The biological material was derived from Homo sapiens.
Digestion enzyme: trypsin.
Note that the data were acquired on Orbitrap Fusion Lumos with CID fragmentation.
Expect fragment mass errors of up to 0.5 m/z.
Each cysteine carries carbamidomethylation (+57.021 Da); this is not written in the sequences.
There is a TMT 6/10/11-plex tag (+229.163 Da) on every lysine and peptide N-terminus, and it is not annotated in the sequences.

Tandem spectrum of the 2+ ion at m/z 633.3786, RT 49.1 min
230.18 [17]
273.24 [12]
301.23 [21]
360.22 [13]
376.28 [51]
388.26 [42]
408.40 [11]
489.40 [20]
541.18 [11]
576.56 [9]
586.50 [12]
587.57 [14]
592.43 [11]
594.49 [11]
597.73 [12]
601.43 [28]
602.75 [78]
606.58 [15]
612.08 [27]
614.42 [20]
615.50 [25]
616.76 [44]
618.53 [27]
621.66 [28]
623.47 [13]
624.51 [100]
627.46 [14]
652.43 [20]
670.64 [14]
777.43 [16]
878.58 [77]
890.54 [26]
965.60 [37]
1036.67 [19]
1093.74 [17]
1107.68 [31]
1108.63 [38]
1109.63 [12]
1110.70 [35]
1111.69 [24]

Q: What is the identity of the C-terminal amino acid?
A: Lysine, K.

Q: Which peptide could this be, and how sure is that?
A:
* ASPEYLK (98%)

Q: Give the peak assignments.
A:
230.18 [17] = ?
273.24 [12] = a1
301.23 [21] = b1
360.22 [13] = a2
376.28 [51] = y1
388.26 [42] = b2
408.40 [11] = ?
489.40 [20] = y2
541.18 [11] = ?
576.56 [9] = ?
586.50 [12] = ?
587.57 [14] = ?
592.43 [11] = ?
594.49 [11] = ?
597.73 [12] = ?
601.43 [28] = ?
602.75 [78] = ?
606.58 [15] = ?
612.08 [27] = ?
614.42 [20] = b4
615.50 [25] = ?
616.76 [44] = ?
618.53 [27] = ?
621.66 [28] = ?
623.47 [13] = ?
624.51 [100] = parent-H2O++
627.46 [14] = ?
652.43 [20] = y3
670.64 [14] = ?
777.43 [16] = b5
878.58 [77] = y5
890.54 [26] = b6
965.60 [37] = y6
1036.67 [19] = ?
1093.74 [17] = ?
1107.68 [31] = ?
1108.63 [38] = ?
1109.63 [12] = ?
1110.70 [35] = ?
1111.69 [24] = ?

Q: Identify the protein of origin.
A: Tetratricopeptide repeat protein 13 (TTC13, Q8NBP0), residues 422 to 428.